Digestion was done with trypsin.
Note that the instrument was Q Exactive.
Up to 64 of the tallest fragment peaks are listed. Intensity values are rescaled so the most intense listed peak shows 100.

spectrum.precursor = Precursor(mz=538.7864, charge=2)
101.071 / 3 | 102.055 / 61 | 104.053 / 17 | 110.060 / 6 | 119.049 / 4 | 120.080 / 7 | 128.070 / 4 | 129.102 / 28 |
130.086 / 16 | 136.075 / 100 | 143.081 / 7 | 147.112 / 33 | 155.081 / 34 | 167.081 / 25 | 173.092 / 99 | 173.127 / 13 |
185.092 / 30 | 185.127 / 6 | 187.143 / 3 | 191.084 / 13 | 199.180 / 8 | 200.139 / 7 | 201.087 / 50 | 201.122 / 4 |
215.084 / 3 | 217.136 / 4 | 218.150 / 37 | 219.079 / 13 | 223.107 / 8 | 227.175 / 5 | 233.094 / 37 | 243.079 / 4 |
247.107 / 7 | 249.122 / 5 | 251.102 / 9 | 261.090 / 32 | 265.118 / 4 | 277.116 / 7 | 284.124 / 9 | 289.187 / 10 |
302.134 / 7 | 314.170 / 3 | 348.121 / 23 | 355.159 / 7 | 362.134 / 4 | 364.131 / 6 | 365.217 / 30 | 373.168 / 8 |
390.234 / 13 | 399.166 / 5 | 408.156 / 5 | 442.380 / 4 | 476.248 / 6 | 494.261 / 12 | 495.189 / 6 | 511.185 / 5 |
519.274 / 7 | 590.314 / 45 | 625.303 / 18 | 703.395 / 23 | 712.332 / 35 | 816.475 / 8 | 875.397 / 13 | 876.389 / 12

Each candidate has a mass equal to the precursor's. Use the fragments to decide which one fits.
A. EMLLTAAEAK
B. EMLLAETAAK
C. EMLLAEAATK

Selected: B, EMLLAETAAK.

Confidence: confident
Peak annotations: 102.055 is a1+ | 590.314 is y6+ | 233.094 is a2+ | 218.150 is y2+ | 147.112 is y1+ | 261.090 is b2+ | 129.102 is y1-H2O+ | 703.395 is y7+ | 104.053 is immonium M | 130.086 is y1-NH3+ | 390.234 is y4+ | 289.187 is y3+ | 284.124 is internal-AET-H2O | 816.475 is y8+ | 373.168 is internal-AETA | 519.274 is y5+ | 200.139 is y2-H2O+ | 302.134 is internal-AET | 201.122 is y2-NH3+ | 243.079 is b2-H2O+ | 314.170 is internal-LAE
Likely also present: AEYSMEFAK, charge 2, m/z 538.24; its peaks: 201.087 is b2+ | 365.217 is y3+ | 494.261 is y4+ | 625.303 is y5+ | 712.332 is y6+ | 875.397 is y7+